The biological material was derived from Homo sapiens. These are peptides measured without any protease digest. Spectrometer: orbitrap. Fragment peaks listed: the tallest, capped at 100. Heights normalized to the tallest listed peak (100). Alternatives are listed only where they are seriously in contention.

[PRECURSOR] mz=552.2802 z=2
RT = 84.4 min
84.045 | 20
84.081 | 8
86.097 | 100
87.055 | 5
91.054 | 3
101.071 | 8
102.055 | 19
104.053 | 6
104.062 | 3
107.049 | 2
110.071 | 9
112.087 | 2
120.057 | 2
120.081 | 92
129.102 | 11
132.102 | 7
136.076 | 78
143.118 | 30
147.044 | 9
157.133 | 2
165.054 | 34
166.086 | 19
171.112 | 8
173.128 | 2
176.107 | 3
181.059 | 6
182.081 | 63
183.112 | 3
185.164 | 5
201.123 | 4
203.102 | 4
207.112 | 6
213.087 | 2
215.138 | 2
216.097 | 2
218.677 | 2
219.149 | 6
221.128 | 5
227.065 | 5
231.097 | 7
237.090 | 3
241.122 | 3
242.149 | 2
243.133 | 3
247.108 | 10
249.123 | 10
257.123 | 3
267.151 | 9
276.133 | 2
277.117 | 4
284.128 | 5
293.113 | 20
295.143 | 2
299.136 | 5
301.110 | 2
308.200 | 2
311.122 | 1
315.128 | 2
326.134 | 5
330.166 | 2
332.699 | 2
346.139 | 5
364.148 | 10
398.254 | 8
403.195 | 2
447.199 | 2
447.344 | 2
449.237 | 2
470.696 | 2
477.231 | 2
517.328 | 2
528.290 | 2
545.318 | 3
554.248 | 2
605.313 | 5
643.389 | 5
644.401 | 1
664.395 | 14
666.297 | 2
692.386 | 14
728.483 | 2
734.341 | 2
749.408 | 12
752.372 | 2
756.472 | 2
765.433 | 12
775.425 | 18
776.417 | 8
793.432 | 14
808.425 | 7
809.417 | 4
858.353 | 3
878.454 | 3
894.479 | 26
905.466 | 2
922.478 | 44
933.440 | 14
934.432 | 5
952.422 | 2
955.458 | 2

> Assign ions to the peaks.
182.08 is y1 +Y, 311.12 is y2 +E, 933.44 is y7, 171.11 is b2 +GI, 242.15 is b3 +A, 398.25 is b4 +R, 545.32 is b5 +F, 692.39 is b6 +F, 793.43 is b7 +T, 922.48 is b8 +E, 293.11 is y2-H2O, 528.29 is b5-NH3, 775.43 is b7-H2O, 143.12 is a2, 664.40 is a6, 894.48 is a8, 203.10 is int(TE-CO), 213.09 is int(TE-H2O), 221.13 is int(FT-CO), 231.10 is int(TE), 249.12 is int(FT), 267.15 is int(FF-CO), 295.14 is int(FF), 84.05 is immonium E-H2O, 86.10 is immonium L/I, 102.06 is immonium E, 112.09 is immonium R-NH3, 120.08 is immonium F, 136.08 is immonium Y

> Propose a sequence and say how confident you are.
GIARFFTEY 0.99

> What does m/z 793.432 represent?
The m/z 793.432 peak is b7, meaning the first 7 residues (GIARFFT), charge 1+.

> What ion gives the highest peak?
The ion observed at m/z 86.097 is immonium L/I. It represents the immonium ion of leucine or isoleucine.